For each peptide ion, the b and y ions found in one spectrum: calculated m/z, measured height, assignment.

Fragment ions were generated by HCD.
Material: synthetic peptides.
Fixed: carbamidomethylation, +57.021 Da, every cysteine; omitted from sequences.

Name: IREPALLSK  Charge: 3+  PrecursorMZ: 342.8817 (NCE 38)
147.113 <549> [y1]
200.121 <60> [b3++]
234.145 <999> [y2]
248.648 <60> [b4++]
270.192 <380> [b2]
347.229 <300> [y3]
399.235 <769> [b3]
460.313 <80> [y4]
496.288 <240> [b4]
531.350 <30> [y5]
567.325 <390> [b5]
680.409 <30> [b6]

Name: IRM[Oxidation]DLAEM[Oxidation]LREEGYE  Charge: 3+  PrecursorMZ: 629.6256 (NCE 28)
148.060 <809> [y1]
266.631 <10> [b4++]
311.124 <140> [y2]
323.173 <20> [b5++]
358.692 <20> [b6++]
368.145 <30> [y3]
423.213 <30> [b7++]
496.731 <40> [b8++]
532.255 <50> [b4]
631.323 <50> [b10++]
645.339 <50> [b5]
695.844 <50> [b11++]
716.376 <80> [b6]
760.366 <220> [b12++]
782.332 <50> [y6]
788.877 <999> [b13++]
845.419 <40> [b7]
870.408 <899> [b14++]
895.416 <50> [y7]
992.454 <20> [b8]
1042.451 <30> [y8]
1171.494 <10> [y9]

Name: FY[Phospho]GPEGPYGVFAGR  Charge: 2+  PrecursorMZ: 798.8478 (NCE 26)
175.119 <70> [y1]
232.140 <210> [y2]
303.178 <250> [y3]
391.105 <859> [b2]
433.730 <20> [y8++]
448.127 <460> [b3]
450.246 <579> [y4]
549.314 <100> [y5]
575.288 <180> [y11++]
603.799 <969> [y12++]
606.336 <280> [y6]
674.222 <370> [b5]
725.314 <120> [y13++]
731.244 <180> [b6]
769.399 <60> [y7]
828.296 <20> [b7]
866.452 <579> [y8]
923.473 <999> [y9]
991.360 <90> [b8]
1048.381 <40> [b9]
1052.516 <100> [y10]
1147.450 <230> [b10]
1149.569 <390> [y11]
1206.590 <949> [y12]
1294.518 <80> [b11]
1365.555 <60> [b12]
1449.620 <20> [y13]

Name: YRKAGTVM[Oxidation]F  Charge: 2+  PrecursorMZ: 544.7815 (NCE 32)
166.086 <382> [y1]
313.122 <881> [y2]
320.172 <118> [b2]
339.190 <29> [b6++]
388.724 <294> [b7++]
412.190 <59> [y3]
462.242 <382> [b8++]
519.304 <118> [b4]
576.325 <147> [b5]
677.373 <323> [b6]
769.391 <29> [y7]
776.441 <999> [b7]
923.477 <88> [b8]

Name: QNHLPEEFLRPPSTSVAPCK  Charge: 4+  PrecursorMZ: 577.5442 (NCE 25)
147.113 <200> [y1]
360.177 <200> [b6++]
404.196 <899> [y3]
424.698 <300> [b7++]
475.233 <999> [y4]
493.252 <300> [b4]
522.263 <100> [y10++]
573.291 <899> [y15+++]
574.302 <400> [y5]
600.314 <300> [y11++]
605.642 <300> [y16+++]
656.856 <500> [y12++]
661.334 <500> [y6]
727.037 <100> [y19+++]
730.390 <699> [y13++]
773.394 <200> [b13++]
794.911 <500> [y14++]
823.918 <200> [b14++]
848.390 <100> [b7]
859.433 <400> [y15++]
867.434 <400> [b15++]
907.959 <200> [y16++]
916.968 <100> [b16++]

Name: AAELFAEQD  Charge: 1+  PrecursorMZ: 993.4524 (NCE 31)
134.045 <20> [y1]
143.081 <310> [b2]
262.103 <290> [y2]
272.124 <999> [b3]
385.208 <549> [b4]
391.146 <60> [y3]
462.183 <50> [y4]
532.277 <330> [b5]
603.314 <210> [b6]
609.251 <80> [y5]
732.356 <70> [b7]

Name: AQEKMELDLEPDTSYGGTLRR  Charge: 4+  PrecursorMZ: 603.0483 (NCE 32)
175.119 <50> [y1]
200.103 <60> [b2]
229.124 <110> [b4++]
329.146 <20> [b3]
408.211 <200> [y11+++]
411.733 <30> [y7++]
455.249 <40> [y8++]
473.221 <40> [b8++]
505.773 <340> [y9++]
563.286 <150> [y10++]
588.281 <20> [b5]
611.812 <999> [y11++]
676.334 <90> [y12++]
717.324 <60> [b6]
732.876 <90> [y13++]
790.389 <60> [y14++]
830.408 <30> [b7]
846.931 <20> [y15++]
945.435 <180> [b8]
1058.519 <40> [b9]
1187.561 <10> [b10]

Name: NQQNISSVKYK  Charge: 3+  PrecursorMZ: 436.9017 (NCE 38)
147.113 <370> [y1]
219.639 <20> [y3++]
243.109 <609> [b2]
269.173 <30> [y4++]
310.176 <999> [y2]
312.689 <190> [y5++]
356.205 <340> [y6++]
371.167 <250> [b3]
412.747 <60> [y7++]
438.271 <639> [y3]
485.210 <220> [b4]
537.340 <320> [y4]
598.294 <20> [b5]
624.372 <569> [y5]
711.404 <989> [y6]
824.488 <140> [y7]
938.531 <30> [y8]

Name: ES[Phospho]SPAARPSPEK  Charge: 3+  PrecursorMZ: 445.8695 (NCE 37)
147.113 <609> [y1]
276.155 <70> [y2]
297.048 <20> [b2]
357.201 <50> [y6++]
373.208 <320> [y3]
392.719 <230> [y7++]
428.238 <799> [y8++]
460.240 <50> [y4]
476.764 <999> [y9++]
520.280 <50> [y10++]
557.293 <180> [y5]
713.394 <60> [y6]
784.431 <290> [y7]
855.468 <519> [y8]
952.521 <100> [y9]

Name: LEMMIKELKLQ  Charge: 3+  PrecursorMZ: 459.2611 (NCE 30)
147.076 <999> [y1]
243.134 <603> [b2]
260.160 <406> [y2]
374.174 <135> [b3]
379.742 <239> [y6++]
388.255 <229> [y3]
436.284 <135> [y7++]
501.340 <198> [y4]
501.804 <312> [y8++]
505.215 <114> [b4]
558.811 <104> [b9++]
567.325 <978> [y9++]
630.382 <489> [y5]
631.846 <937> [y10++]
746.394 <104> [b6]
758.477 <624> [y6]
871.561 <281> [y7]
875.437 <73> [b7]
1002.602 <135> [y8]

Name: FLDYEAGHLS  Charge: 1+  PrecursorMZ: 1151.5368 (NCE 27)
219.134 <10> [y2]
261.160 <20> [b2]
356.193 <330> [y3]
376.187 <90> [b3]
413.214 <270> [y4]
484.251 <310> [y5]
539.250 <20> [b4]
613.294 <100> [y6]
668.293 <60> [b5]
739.330 <40> [b6]
776.357 <220> [y7]
796.351 <100> [b7]
891.384 <100> [y8]
933.410 <999> [b8]
1004.468 <10> [y9]
1046.494 <719> [b9]

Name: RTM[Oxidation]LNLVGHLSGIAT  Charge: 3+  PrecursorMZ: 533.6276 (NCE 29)
120.066 <490> [y1]
191.103 <180> [y2]
316.663 <60> [b5++]
373.205 <40> [b6++]
405.191 <20> [b3]
518.276 <20> [b4]
519.779 <370> [b9++]
576.321 <260> [b10++]
619.837 <190> [b11++]
632.318 <100> [b5]
648.348 <999> [b12++]
704.890 <579> [b13++]
740.409 <310> [b14++]
745.403 <120> [b6]
755.405 <10> [y8]
844.471 <80> [b7]
854.473 <10> [y9]
901.492 <90> [b8]
1038.551 <20> [b9]